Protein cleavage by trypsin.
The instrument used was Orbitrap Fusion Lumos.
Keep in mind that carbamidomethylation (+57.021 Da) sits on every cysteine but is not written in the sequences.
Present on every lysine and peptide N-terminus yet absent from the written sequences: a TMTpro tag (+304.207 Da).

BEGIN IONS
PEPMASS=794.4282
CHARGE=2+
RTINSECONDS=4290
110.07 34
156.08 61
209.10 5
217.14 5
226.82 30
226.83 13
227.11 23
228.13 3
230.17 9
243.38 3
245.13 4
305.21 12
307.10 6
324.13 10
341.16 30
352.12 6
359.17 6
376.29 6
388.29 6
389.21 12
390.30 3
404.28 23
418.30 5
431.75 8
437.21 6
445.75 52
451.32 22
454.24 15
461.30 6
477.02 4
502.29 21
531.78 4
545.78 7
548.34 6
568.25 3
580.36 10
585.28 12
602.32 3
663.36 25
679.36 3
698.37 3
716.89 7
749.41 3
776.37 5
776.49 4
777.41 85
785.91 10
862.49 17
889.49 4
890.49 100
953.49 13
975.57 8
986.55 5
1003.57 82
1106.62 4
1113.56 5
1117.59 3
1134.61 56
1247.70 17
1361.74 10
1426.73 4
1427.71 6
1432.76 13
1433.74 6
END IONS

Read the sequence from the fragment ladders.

Converting the precursor at m/z 794.4282 (2+) to neutral mass gives 1586.842 Da.

y ladder as read from the C-terminus, with water plus a proton (19.018) as the base:
y1 156.08: +137.06 = H
y2 227.11: +71.03 = A
y3 341.16: +114.05 = N
y4 454.24: +113.08 = L/I
y5 585.28: +131.04 = M
y6 698.37: +113.09 = L/I
Remainder from the last y ion to MH+: 889.48 = an unassigned stretch

Start at 1.007 (a proton) and follow the b series from the N-terminus:
b1 404.28: +403.27 = V with the terminal +304.21
b2 461.30: +57.02 = G
b3 548.34: +87.04 = S
b4 663.36: +115.02 = D
b5 777.41: +114.05 = N
b6 890.49: +113.08 = L/I
b7 1003.57: +113.08 = L/I
b8 1134.61: +131.04 = M
b9 1247.70: +113.09 = L/I
b10 1361.74: +114.04 = N
From the end of the b ladder to the whole peptide (MH+, less water): 208.10 = maybe A + H; order not shown

This spectrum was matched to VGSDNLLMINAH, which has a computed mass of 1586.841 Da. Caveat: nothing in these steps tells L from I.

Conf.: 99%
Identified fragments:
* 110.07 = H immonium
* 156.08 = y1
* 209.10 = y2-H2O
* 217.14 = internal-LM-CO
* 227.11 = y2
* 228.13 = internal-NL
* 245.13 = internal-LM
* 305.21 = whole tag
* 324.13 = y3-NH3
* 341.16 = y3
* 359.17 = internal-MIN
* 376.29 = a1
* 404.28 = b1
* 437.21 = y4-NH3
* 454.24 = y4
* 461.30 = b2
* 548.34 = b3
* 568.25 = y5-NH3
* 585.28 = y5
* 663.36 = b4
* 698.37 = y6
* 749.41 = a5
* 777.41 = b5
* 785.91 = parent-NH3++
* 862.49 = a6
* 890.49 = b6
* 975.57 = a7
* 986.55 = b7-NH3
* 1003.57 = b7
* 1106.62 = a8
* 1117.59 = b8-NH3
* 1134.61 = b8
* 1247.70 = b9
* 1361.74 = b10